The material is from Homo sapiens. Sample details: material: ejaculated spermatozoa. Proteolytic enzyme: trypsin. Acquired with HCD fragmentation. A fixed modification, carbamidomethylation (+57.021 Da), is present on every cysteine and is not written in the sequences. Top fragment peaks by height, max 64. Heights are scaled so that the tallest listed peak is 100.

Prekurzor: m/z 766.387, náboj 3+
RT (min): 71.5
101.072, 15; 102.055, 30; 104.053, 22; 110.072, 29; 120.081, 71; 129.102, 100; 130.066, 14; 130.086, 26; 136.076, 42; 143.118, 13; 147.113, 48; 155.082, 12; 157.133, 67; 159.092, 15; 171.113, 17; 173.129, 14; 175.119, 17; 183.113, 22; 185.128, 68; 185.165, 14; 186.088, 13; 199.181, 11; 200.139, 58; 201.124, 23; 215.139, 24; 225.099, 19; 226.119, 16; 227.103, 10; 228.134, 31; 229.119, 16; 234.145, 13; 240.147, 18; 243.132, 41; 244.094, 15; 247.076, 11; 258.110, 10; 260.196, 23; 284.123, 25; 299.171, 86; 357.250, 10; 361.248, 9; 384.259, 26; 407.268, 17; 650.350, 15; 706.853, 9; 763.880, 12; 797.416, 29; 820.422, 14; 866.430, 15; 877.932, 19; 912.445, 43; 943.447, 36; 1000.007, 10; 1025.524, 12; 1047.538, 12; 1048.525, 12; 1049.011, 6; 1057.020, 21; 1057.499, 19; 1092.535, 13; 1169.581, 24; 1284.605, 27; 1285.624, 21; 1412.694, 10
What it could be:
1) LANIMDLNKDGSIDFNEFLK	99%
Modifications: none
Matched intensity: 68%
Backbone bonds with an ion: 17 of 19
Protein match: Serine/threonine-protein phosphatase with EF-hands 1 (PPEF1, O14829)
Neutral mass: 2296.139 Da
Stretches of unproven order: G11-S12, N16-E17
Labelled peaks:
  102.06 imm(E)
  104.05 imm(M)
  120.08 imm(F)
  129.10 y1-H2O+
  130.09 y1-NH3+
  147.11 y1+
  157.13 a2+
  173.13 internal SI-CO
  183.11 internal SI-H2O
  185.13 b2+
  186.09 internal AN
  200.14 internal NI-CO
  201.12 internal SI
  228.13 internal NI
  229.12 internal DL
  244.09 internal NE
  247.08 internal MD
  260.20 y2+
  299.17 b3+
  407.27 y3+
  650.35 y5+
  706.85 y12++
  763.88 y13++
  797.42 y6+
  820.42 y14++
  877.93 y15++
  912.45 y7+
  943.45 y16++
  1000.01 y17++
  1025.52 y8+
  1057.02 y18++
  1092.54 y19++
  1169.58 y10+
  1284.61 y11+
  1412.69 y12+